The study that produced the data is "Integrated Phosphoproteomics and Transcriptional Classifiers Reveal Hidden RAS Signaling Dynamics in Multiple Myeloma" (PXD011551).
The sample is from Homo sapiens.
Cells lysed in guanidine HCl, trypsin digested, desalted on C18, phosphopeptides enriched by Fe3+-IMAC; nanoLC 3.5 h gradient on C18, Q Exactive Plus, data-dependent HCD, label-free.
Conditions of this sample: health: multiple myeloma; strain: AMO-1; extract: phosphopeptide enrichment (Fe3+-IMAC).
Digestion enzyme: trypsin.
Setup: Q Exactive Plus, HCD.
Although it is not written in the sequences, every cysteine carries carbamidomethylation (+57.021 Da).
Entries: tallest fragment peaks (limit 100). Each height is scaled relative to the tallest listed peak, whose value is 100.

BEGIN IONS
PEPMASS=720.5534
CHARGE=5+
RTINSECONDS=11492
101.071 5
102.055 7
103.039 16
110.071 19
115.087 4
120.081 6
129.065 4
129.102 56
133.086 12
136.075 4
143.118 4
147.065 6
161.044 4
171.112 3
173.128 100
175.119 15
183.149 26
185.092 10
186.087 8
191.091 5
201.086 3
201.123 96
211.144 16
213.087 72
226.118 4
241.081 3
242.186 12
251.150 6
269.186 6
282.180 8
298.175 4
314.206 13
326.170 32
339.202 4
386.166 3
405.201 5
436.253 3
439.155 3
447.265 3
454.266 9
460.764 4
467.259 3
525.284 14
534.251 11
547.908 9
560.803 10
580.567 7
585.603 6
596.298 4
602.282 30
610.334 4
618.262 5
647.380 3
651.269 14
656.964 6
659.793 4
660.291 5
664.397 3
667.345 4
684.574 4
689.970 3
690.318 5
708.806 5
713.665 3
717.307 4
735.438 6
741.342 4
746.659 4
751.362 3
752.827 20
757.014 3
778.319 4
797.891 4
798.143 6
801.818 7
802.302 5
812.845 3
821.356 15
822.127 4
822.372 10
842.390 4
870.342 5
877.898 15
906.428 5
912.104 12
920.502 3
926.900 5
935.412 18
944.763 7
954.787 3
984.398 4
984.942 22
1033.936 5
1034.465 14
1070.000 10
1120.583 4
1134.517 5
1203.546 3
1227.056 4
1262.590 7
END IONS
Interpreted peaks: 173.128: a2+ | 201.123: b2+ | 213.087: internal PD | 326.170: internal IPD | 602.282: y10-H3PO4++ | 183.149: internal IP-CO | 984.942: y17-H3PO4++ | 752.827: y13-H3PO4++ | 110.071: H immonium | 935.412: y16-H3PO4++ | 211.144: internal IP | 175.119: y1+ | 877.898: y15-H3PO4++ | 821.356: y14-H3PO4++ | 651.269: y10++ | 314.206: b3+ | 242.186: internal IK | 534.251: y4+ | 1070.000: y19-H3PO4++ | 185.092: internal PD-CO | 454.266: internal PDIK | 282.180: internal PLA | 186.087: internal GQ | 102.055: E immonium | 944.763: y25+++ | 801.818: y13++ | 580.567: y14+++ | 1262.590: y23-H3PO4++ | 251.150: internal LH | 926.900: y15++ | 618.262: y15+++ | 101.071: Q immonium | 1033.936: y17++ | 870.342: y14++ | 1134.517: y20-H3PO4++ | 660.291: y11-H3PO4++ 13C | 143.118: internal AV-CO | 1227.056: y22-H3PO4++ | 129.065: internal AG | 659.793: y11-H3PO4++ | 984.398: y16++ | 778.319: y6+ | 339.202: internal PLAG | 717.307: y12-H3PO4++ | 171.112: internal AV | 201.086: internal EA | 467.259: internal PLAGQ | 439.155: internal HADD | 386.166: internal AGQE | 1203.546: y10-H3PO4+
Best match: SLIPDIKPLAGQEAVVDLHADDSRIS(ph)EDETER
Reliability: 0.65
Not ruled out: SLIPDIKPLAGQEAVVDLHADDS(ph)RISEDETER (prob. 0.35)
Too few site-determining ions to place the modification firmly.
Source protein: Apoptotic chromatin condensation inducer in the nucleus (ACIN1, Q9UKV3)